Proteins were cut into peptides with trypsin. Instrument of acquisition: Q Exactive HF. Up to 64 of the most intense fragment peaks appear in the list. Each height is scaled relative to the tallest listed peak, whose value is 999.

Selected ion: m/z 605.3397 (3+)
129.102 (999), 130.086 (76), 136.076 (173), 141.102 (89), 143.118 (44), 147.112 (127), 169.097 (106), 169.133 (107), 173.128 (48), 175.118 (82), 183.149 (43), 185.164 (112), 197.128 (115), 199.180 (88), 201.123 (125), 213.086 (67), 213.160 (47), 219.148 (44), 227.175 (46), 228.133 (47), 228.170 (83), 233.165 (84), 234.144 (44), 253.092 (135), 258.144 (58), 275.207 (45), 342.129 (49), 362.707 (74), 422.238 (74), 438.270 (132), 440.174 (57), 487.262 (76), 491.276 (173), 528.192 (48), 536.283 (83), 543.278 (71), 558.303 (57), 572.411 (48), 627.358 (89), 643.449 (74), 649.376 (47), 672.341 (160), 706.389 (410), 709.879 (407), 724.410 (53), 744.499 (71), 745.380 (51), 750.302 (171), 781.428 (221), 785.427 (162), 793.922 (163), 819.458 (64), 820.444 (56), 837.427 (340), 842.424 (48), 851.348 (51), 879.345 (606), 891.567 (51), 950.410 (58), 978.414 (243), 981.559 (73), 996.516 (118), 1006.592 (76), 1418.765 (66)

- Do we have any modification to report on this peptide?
  Modifications to report: none.

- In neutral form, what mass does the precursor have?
  Using (m/z − 1.00728) × 3, the mass is 1812.997 Da.

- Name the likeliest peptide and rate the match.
  - VKPAPDEADFTAALLKK [0.99]

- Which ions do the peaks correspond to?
  129.102 → y1-H2O
130.086 → y1-NH3
147.112 → y1
228.170 → b2
275.207 → y2
572.411 → y5
643.449 → y6
709.879 → y13++
744.499 → y7
793.922 → y15++
891.567 → y8
1006.592 → y9
1418.765 → y13

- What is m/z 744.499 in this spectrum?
  The peak at m/z 744.499 is assigned to y7, which represents the last 7 residues (TAALLKK), charge 1+.

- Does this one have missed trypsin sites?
  1 skipped, after K16.